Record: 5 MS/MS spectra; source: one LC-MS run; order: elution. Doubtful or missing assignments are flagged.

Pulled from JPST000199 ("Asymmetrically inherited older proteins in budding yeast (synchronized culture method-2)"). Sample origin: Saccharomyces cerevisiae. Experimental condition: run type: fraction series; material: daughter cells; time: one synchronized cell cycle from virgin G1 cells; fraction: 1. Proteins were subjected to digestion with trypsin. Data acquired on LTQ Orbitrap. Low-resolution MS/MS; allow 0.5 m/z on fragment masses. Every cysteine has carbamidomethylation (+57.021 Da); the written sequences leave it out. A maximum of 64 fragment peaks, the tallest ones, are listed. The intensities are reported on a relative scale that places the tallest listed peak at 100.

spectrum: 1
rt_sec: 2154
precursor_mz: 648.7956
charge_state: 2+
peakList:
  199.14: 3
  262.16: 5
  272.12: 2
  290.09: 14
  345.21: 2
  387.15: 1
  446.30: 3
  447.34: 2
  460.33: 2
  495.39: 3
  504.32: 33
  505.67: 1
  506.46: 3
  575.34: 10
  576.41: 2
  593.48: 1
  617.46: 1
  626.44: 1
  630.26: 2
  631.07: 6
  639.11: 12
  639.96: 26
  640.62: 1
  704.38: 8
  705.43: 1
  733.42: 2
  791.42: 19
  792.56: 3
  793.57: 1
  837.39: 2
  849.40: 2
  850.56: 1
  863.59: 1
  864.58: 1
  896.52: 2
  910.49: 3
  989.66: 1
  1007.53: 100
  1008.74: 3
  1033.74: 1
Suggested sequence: M[Oxidation]TKSEQQADSR 0.80
Annotation: 262.16 -> y2+; 849.40 -> b7+; 446.30 -> b4-H2O+; 1007.53 -> a9+; 575.34 -> b5-H2O+ or y10++; 639.96 -> parent-H2O++; 850.56 -> b7+ 13C

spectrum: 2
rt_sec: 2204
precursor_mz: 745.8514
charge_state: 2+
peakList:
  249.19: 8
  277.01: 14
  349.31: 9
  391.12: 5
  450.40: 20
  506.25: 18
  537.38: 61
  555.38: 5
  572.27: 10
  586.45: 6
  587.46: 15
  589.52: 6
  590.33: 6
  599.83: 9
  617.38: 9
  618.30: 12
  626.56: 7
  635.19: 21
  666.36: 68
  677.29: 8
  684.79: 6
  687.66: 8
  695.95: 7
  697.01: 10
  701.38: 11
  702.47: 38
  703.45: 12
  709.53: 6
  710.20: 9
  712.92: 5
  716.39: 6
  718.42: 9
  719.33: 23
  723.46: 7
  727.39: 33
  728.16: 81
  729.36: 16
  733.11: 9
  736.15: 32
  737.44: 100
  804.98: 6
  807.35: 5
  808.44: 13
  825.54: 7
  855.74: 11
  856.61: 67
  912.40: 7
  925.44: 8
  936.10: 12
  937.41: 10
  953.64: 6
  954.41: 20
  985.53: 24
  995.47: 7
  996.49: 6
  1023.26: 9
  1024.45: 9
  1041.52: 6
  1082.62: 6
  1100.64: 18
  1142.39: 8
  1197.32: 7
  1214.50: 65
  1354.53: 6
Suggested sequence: FENDELAESTTTK[Label:13C(6)] 0.40
Annotation: 856.61 -> y8+; 985.53 -> y9+; 1100.64 -> y10+; 1214.50 -> y11+; 277.01 -> b2+; 391.12 -> b3+; 506.25 -> b4+; 635.19 -> b5+; 1082.62 -> y10-H2O+; 617.38 -> b5-H2O+; 618.30 -> b5-NH3+; 249.19 -> a2+

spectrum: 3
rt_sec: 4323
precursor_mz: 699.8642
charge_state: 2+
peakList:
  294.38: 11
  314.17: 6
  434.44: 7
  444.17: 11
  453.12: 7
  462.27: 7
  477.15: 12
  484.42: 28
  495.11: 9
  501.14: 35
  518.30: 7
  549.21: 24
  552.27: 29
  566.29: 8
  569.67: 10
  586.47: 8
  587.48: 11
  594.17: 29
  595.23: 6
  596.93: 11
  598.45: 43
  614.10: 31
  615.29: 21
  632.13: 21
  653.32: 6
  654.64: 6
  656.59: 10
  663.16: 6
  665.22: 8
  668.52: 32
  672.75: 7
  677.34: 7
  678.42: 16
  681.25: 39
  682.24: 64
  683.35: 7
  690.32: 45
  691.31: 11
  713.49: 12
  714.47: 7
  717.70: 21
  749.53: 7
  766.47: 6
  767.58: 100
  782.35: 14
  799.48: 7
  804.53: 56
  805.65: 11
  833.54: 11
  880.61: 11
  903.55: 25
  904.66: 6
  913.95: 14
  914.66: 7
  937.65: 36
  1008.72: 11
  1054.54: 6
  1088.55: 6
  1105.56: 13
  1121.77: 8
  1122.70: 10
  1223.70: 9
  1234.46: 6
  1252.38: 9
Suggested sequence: EFNAGIVLDDATK[Label:13C(6)] 0.99
Taxon: Saccharomyces cerevisiae | Order taken from the database: E1-F2, L8-K13
Annotation: 668.52 -> y6+; 767.58 -> y7+; 880.61 -> y8+; 937.65 -> y9+; 1008.72 -> y10+; 1122.70 -> y11+; 462.27 -> b4+; 749.53 -> y7-H2O+; 444.17 -> b4-H2O+; 501.14 -> b5-H2O+; 713.49 -> b7-H2O+; 434.44 -> a4+

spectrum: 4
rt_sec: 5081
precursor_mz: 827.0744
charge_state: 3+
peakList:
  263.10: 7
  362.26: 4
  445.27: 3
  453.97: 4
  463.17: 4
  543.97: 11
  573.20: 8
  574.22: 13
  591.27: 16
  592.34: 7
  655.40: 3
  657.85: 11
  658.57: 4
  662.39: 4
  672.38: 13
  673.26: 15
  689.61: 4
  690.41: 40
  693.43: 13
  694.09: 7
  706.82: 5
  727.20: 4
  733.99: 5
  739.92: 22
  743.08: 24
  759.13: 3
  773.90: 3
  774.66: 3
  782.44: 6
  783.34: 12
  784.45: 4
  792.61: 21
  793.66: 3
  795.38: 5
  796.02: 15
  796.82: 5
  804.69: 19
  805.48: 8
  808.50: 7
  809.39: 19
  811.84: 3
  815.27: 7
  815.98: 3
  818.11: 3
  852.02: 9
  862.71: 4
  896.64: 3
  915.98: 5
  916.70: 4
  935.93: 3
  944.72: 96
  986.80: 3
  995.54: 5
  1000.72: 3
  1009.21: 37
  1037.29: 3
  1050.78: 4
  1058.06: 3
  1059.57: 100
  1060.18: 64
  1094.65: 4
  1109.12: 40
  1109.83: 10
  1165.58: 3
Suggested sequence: DFVTEGQLVVADIHSDGSVGDGQK[Label:13C(6)] 0.90
Taxon: Saccharomyces cerevisiae | Order taken from the database: D1-F2, V9-K24
Annotation: 795.38 -> y16++; 852.02 -> y17++; 915.98 -> y18++; 944.72 -> y19++; 1009.21 -> y20++; 673.26 -> y20+++; 1059.57 -> y21++; 1109.12 -> y22++; 739.92 -> y22+++; 263.10 -> b2+; 362.26 -> b3+; 463.17 -> b4+; 591.27 -> y6-H2O+; 445.27 -> b4-H2O+; 574.22 -> b5-H2O+

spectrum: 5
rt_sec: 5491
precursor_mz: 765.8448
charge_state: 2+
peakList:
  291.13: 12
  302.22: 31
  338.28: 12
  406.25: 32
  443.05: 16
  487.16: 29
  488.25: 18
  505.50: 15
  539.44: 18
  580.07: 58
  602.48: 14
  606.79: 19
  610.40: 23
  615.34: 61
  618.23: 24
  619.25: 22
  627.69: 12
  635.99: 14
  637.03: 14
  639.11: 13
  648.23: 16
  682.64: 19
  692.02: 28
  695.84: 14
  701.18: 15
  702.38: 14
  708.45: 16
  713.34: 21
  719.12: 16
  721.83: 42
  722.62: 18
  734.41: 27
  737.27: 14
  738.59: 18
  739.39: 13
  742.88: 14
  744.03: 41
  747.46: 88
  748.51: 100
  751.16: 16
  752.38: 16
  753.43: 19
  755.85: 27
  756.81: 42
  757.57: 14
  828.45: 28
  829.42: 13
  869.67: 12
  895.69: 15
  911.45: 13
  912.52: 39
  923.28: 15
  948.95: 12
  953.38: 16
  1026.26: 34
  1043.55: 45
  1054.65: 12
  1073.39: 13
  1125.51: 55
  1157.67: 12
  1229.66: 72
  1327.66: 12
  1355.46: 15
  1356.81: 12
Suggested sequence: DWWMCQLVDSGK[Label:13C(6)] 0.70
Annotation: 912.52 -> y8+; 1043.55 -> y9+; 1229.66 -> y10+; 615.34 -> y10++; 708.45 -> y11++; 302.22 -> b2+; 488.25 -> b3+; 619.25 -> b4+; 756.81 -> parent-H2O++